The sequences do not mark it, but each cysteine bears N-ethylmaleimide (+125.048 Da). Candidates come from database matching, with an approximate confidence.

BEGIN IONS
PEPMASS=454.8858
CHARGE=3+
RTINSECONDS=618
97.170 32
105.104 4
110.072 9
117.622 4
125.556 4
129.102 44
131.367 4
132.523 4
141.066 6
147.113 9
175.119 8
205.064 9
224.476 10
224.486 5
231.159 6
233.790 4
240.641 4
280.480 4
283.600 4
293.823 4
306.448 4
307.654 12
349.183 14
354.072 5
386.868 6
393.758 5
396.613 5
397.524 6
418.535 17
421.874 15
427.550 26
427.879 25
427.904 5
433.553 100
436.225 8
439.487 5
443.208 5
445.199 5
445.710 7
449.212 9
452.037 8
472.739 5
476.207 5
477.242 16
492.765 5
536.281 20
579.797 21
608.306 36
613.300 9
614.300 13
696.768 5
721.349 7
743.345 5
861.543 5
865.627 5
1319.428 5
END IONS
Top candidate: M(+15.99)GSSIKEHQSSR
Reliability: near certain, 99%
Formula: C53H91N19O21S
Calculated mass: 1361.6358 Da
Mass error: -0.1 ppm
Cleavages seen: 10 of 11
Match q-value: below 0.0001
Residues whose order the peaks leave open: none
Assigned peaks: 110.072 imm H, 141.066 b2-CH4SO, 175.119 y1, 205.064 b2, 307.654 y5(2+), 349.183 y3, 386.868 y10(3+), 433.553 p-CH4SO(3+), 436.225 y7(2+), 449.212 p-NH3(3+), 477.242 y4, 492.765 y8(2+), 536.281 y9(2+), 579.797 y10(2+), 608.306 y11(2+), 614.300 y5, 743.345 y6

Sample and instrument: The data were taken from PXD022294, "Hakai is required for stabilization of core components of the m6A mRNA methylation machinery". The sample analysed here came from Drosophila melanogaster. Conditions of this sample: strain: S2R+; material: cells; genotype: control knockdown (lacZ dsRNA). Peptides were generated by digestion with trypsin. For these measurements the instrument was Q Exactive Plus and fragmentation was done by HCD.